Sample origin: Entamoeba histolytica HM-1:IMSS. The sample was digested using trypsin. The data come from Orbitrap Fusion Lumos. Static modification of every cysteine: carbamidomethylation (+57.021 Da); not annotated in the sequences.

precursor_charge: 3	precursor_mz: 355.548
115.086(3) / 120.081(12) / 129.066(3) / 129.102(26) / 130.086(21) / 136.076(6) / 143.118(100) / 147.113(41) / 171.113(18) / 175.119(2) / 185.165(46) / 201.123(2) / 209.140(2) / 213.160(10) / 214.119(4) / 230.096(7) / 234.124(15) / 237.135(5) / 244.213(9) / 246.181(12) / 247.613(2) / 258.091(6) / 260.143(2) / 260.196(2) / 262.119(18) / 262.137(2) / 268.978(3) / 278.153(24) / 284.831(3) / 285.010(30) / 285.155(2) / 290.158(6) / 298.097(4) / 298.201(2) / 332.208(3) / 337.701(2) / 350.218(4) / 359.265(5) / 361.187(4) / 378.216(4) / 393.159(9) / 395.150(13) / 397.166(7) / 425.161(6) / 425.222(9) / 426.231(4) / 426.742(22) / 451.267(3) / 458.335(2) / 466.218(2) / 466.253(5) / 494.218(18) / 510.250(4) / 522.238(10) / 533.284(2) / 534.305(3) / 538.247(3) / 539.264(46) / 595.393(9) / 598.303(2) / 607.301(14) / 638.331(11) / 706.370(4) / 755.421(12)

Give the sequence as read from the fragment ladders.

Precursor: m/z 355.548; charge: 3+; neutral mass: 1063.622 Da.

Beginning at water plus a proton (19.018), read the y ions from the C-terminus:
y1 147.113: +128.095 = K
y2 246.181: +99.068 = V
y3 359.265: +113.084 = L/I
y4 458.335: +99.070 = V
y5 595.393: +137.058 = H
y6 755.421: +160.028 = C(+57.02)
Intact peptide (MH+) less the final y ion: 309.21 = an unresolved gap

Stepping through the b ions from the N-terminus, beginning from a proton (1.007):
b2 213.160: +212.153 = maybe L/I + V; order not shown
b 607.301: +394.141 = an unresolved gap
b 706.370: +99.069 = V
Final b -> MH+ less water: 340.25 = an unresolved gap

b 213.160 plus y 755.421 differs from the neutral mass plus two protons by 97.06 = P

These singly charged ions give only part of the sequence: (212.153 Da)PCHVLVK. Each L may be isoleucine.

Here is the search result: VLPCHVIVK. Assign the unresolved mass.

212.153 Da is VL, whose residues add up to 212.152.
Calculated mass 1063.621 Da; observed 1063.622 Da.

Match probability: 99%
Ion assignments: 185.165 a2, 147.113 y1, 129.102 y1-H2O, 426.742 y7++, 130.086 y1-NH3, 494.218 int. PCHV, 607.301 b5, 395.150 int. PCH, 755.421 y6, 246.181 y2, 213.160 b2, 595.393 y5, 397.166 int. CHV, 359.265 y3, 350.218 int. HVI, 706.370 b6, 378.216 y6++, 510.250 int. CHVI, 284.831 y7+++, 458.335 y4, 298.201 y5++